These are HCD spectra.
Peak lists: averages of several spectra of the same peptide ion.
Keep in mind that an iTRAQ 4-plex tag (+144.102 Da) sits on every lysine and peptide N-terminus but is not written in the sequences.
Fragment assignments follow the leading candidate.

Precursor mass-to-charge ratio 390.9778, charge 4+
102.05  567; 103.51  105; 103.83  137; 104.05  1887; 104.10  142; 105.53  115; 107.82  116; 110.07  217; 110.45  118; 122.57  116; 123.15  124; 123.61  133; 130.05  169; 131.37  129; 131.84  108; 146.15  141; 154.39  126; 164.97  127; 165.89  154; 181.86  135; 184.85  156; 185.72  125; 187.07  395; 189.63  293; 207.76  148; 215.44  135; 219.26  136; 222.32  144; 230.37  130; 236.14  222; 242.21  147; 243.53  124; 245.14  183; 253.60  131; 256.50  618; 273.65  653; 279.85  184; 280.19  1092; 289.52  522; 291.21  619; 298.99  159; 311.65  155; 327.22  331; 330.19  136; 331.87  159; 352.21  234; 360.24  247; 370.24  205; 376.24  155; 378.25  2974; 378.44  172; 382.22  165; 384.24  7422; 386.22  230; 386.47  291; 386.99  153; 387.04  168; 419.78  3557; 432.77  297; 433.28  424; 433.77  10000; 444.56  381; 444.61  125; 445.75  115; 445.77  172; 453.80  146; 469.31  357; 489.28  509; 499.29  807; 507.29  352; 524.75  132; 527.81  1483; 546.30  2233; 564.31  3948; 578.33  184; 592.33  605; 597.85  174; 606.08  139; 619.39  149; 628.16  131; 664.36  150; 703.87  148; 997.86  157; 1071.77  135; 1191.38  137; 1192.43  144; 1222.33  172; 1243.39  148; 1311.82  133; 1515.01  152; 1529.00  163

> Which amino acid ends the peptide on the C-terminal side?
It is lysine (K).

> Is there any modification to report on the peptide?
None.

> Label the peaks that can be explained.
  433.77 b5 2+
  384.24 b4 2+
  564.31 y4
  378.25 y2
  546.30 y4-H2O
  104.05 imm(M)
  527.81 b7 2+
  499.29 b6 2+
  273.65 y4-H2O 2+
  291.21 y1
  256.50 b4 3+
  592.33 b8 2+
  102.05 imm(E)
  289.52 b5 3+
  489.28 y3-H2O
  187.07 int GE
  507.29 y3
  327.22 b3 2+
  189.63 y2 2+
  386.47 precursor-H2O 4+
  360.24 y2-H2O
  352.21 b7 3+
  110.07 imm(H)
  245.14 y3-H2O 2+

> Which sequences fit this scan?
KHVNVMGESK (confidence 0.99)

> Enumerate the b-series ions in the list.
b3, b4, b5, b6, b7 and b8.

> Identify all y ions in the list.
y1, y2, y3 and y4.